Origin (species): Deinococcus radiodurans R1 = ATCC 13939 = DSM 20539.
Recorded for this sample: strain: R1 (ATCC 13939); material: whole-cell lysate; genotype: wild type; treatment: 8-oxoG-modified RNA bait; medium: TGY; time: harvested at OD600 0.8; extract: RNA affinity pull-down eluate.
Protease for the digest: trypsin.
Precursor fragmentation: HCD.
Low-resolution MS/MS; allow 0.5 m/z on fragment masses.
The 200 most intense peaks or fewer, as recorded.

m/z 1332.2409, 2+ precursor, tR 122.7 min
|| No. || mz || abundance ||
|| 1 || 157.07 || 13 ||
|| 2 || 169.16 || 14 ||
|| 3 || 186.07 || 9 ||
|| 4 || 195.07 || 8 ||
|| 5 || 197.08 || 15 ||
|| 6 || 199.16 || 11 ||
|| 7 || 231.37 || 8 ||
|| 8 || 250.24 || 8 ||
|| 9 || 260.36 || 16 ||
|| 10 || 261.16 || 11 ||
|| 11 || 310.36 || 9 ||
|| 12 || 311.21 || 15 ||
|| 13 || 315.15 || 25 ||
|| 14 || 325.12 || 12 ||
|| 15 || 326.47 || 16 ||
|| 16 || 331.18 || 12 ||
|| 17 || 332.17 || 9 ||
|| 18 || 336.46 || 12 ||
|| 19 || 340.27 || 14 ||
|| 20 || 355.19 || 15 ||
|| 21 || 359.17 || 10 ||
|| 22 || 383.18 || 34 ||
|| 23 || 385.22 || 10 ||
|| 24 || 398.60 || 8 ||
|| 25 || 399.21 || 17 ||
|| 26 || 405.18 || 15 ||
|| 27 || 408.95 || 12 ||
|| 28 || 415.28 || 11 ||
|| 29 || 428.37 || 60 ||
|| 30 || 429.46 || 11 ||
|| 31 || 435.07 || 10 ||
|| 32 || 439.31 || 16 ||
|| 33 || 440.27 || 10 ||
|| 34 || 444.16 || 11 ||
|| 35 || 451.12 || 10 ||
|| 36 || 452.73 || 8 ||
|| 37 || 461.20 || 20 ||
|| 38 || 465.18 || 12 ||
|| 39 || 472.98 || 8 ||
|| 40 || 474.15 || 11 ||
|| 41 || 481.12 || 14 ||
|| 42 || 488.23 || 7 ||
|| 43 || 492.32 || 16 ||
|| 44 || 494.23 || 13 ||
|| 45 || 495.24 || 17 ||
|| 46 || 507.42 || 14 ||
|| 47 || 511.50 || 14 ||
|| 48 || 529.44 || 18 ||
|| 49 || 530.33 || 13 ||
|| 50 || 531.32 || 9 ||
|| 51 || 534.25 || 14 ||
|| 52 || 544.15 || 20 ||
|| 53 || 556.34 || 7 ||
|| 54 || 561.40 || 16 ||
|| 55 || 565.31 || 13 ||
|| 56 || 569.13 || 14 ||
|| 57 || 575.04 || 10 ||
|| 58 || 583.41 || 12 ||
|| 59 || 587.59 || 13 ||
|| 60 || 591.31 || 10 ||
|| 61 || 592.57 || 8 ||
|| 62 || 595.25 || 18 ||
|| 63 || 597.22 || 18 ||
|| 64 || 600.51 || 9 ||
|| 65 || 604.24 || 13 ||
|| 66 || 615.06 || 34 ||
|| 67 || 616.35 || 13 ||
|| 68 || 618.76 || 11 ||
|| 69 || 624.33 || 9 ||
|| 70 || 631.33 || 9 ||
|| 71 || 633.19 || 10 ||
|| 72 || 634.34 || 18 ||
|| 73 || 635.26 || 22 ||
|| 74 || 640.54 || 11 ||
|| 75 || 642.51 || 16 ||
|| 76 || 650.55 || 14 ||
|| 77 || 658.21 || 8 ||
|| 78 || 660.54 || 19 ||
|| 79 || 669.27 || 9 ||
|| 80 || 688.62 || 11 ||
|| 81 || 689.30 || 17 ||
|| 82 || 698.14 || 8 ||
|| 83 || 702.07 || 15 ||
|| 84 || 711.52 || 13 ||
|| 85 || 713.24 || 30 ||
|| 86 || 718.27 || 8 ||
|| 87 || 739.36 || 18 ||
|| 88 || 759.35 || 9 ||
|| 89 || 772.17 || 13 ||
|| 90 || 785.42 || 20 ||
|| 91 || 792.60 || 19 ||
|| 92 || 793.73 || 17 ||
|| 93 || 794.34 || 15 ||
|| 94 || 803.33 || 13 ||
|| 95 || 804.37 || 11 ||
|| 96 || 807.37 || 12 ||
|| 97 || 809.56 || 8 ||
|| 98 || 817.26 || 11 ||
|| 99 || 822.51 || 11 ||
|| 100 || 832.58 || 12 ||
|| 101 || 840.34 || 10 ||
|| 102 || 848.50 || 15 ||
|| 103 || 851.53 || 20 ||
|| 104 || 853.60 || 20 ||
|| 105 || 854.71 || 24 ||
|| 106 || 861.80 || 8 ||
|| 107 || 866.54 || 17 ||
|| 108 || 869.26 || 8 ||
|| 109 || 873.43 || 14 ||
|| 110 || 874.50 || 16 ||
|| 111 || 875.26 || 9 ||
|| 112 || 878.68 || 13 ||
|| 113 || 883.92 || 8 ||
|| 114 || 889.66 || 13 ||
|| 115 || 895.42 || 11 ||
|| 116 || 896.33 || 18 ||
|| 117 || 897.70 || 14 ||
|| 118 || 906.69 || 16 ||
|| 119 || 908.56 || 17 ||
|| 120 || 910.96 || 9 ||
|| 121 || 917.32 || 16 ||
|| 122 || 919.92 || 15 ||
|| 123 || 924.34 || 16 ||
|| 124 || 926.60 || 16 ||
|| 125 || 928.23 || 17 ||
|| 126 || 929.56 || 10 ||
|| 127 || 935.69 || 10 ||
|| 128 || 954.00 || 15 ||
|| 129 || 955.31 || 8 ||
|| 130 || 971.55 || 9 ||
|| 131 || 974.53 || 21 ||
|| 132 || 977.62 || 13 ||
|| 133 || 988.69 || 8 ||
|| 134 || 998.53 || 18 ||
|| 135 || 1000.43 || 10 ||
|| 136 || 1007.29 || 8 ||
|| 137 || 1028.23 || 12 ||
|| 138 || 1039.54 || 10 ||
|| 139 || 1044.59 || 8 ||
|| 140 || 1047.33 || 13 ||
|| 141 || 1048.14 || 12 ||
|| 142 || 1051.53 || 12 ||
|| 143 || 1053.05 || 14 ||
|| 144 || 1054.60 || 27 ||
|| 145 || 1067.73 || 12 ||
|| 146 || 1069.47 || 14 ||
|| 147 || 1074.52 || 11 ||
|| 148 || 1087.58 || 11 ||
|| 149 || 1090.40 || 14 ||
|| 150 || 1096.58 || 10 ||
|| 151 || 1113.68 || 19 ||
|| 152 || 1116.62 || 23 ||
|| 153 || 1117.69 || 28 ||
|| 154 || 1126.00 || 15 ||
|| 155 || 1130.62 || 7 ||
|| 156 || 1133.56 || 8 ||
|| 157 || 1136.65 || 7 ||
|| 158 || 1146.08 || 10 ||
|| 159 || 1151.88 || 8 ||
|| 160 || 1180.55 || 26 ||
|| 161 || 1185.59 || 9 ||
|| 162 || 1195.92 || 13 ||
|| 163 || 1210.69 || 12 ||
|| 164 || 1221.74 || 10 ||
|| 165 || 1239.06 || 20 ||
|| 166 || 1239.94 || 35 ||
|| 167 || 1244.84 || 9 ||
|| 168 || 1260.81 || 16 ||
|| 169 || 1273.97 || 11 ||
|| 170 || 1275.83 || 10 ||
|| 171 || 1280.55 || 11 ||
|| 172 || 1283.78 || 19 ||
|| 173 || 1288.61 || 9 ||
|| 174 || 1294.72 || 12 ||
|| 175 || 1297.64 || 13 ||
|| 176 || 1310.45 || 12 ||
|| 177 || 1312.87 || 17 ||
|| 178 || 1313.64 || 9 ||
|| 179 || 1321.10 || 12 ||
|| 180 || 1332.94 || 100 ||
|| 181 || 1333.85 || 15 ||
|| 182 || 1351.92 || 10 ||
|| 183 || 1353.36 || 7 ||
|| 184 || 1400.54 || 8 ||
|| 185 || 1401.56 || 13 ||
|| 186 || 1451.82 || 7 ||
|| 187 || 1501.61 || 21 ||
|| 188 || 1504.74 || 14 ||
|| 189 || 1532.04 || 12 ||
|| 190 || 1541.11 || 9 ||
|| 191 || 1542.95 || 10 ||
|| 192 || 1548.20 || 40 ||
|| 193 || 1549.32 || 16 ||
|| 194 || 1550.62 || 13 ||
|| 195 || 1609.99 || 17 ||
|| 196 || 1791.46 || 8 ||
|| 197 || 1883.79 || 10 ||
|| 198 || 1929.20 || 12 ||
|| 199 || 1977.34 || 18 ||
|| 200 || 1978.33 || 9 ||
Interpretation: IAAGDM(+15.99)LGQDQPVILQLLEITPALK
Probability: 90%
Modifications: oxidation on M6 | Theoretical neutral mass: 2662.4615 Da | Intensity explained: 10% | Bonds covered: 8 of 24 | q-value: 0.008 | Species: Deinococcus radiodurans | Observed mass: 2662.467 Da
Assigned peaks:
m/z 260.36: y2
m/z 428.37: y4 or b5
m/z 511.50: y5-H2O
m/z 529.44: y5
m/z 642.51: y6
m/z 896.33: y16++
m/z 971.55: b10-NH3
m/z 988.69: b10 or y18++
m/z 1116.62: b11
m/z 1239.06: y11
m/z 1275.83: y24++
m/z 1294.72: b13-H2O
m/z 1351.92: y12
m/z 1548.20: y14
m/z 1549.32: y14 isotope